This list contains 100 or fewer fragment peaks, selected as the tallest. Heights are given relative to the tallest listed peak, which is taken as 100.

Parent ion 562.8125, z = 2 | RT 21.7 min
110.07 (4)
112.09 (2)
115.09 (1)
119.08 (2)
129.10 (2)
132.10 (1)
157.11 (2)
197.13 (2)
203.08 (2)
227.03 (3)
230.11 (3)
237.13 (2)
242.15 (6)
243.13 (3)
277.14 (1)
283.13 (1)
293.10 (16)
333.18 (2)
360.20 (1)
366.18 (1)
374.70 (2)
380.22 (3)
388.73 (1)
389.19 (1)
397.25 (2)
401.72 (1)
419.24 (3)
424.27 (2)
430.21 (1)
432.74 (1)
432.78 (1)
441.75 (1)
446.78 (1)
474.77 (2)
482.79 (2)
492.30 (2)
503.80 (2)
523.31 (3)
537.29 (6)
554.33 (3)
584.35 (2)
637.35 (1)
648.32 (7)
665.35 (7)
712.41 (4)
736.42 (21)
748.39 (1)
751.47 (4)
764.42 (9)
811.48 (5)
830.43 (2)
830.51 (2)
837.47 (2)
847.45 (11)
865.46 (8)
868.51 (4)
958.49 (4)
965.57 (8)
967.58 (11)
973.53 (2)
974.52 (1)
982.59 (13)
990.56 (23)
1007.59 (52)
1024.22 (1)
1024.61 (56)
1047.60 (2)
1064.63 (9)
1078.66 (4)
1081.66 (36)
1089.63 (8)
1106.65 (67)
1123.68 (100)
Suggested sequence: HRKDQVTQL (0.90)
Mods: none | Share of listed intensity explained: 16% | Bond coverage: 5 of 8 | Source protein: Progesterone-induced-blocking factor 1 (PIBF1, Q8WXW3) | Residues the ladder does not order: H1-D4
Identified fragments: 736.42 -> a6+; 847.45 -> b7-H2O+; 764.42 -> b6+; 865.46 -> b7+; 665.35 -> b5+; 648.32 -> b5-NH3+; 242.15 -> y2-H2O+; 537.29 -> b4+; 110.07 -> immonium H; 243.13 -> y2-NH3+; 837.47 -> a7+; 333.18 -> b5++; 112.09 -> immonium R-NH3; 132.10 -> y1+; 277.14 -> b2-NH3+; 637.35 -> a5+
Probably mixed in: RRVQPRVNV/2 at m/z 562.34, with 584.35 -> y5+; 712.41 -> y6+; 811.48 -> y7+; 967.58 -> y8+

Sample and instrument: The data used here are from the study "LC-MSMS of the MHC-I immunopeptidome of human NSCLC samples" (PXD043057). The specimen is from Homo sapiens. Experimental condition: material: lung tumor tissue; clinical group: non-small cell lung carcinoma; extract: MHC class I immunoprecipitation (W6/32), eluted peptides. The samples were not digested with a protease. Acquisition instrument: orbitrap.